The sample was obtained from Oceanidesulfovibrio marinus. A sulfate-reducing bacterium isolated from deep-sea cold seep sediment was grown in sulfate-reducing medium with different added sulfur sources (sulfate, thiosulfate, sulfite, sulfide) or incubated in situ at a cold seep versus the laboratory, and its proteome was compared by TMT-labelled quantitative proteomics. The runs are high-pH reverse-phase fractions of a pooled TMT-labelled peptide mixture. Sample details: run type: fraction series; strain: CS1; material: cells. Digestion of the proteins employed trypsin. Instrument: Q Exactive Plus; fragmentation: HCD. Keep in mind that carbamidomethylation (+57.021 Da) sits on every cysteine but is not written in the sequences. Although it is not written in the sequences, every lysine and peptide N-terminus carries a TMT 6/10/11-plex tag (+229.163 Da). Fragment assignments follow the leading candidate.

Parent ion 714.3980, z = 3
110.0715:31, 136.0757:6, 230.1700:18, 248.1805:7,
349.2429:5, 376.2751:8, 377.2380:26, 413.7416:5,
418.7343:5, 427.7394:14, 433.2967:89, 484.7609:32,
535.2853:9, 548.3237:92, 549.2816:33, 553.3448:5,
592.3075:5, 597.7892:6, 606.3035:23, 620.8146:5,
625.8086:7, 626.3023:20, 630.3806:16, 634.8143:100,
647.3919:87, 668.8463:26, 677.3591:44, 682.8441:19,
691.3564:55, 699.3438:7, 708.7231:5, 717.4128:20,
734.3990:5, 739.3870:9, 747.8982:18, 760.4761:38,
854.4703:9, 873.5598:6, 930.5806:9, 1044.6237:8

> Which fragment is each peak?
376.28,y1 +K
433.30,y2 +G
548.32,y3 +N[Deamidated]
647.39,y4 +V
760.48,y5 +I
873.56,y6 +L
930.58,y7 +G
1044.62,y8 +N
377.24,b1 +F
630.38,b4 +PGV
717.41,b5 +S
854.47,b6 +H
427.74,b6(2+)
484.76,b7(2+) +N
549.28,b8(2+) +E
606.30,b9(2+) +N
634.81,b10(2+) +G
691.36,b11(2+) +L
747.90,b12(2+) +I
418.73,b6-H2O(2+)
597.79,b9-NH3(2+)
625.81,b10-H2O(2+)
626.30,b10-NH3(2+)
682.84,b11-NH3(2+)
739.39,b12-NH3(2+)
349.24,a1
708.72,p-NH3(3+)
110.07,immonium H
230.17,tag ion

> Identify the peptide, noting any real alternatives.
#1 FPGVSHNENGLIVN[Deamidated]GK [very strong, 99%]

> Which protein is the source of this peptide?
Type I glyceraldehyde-3-phosphate dehydrogenase (DQK91_23120, A0A6P1Z8S1), residues 48 to 63; the same sequence is also encoded elsewhere (other genes: 1).

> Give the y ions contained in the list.
y1, y2, y3, y4, y5, y6, y7 and y8.

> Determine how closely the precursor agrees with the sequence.
The computed m/z is 714.3967; the error is therefore +1.8 ppm.

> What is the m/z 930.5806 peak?
m/z 930.5806 is labelled y7, which refers to the last 7 residues (GLIVNGK), charge 1+.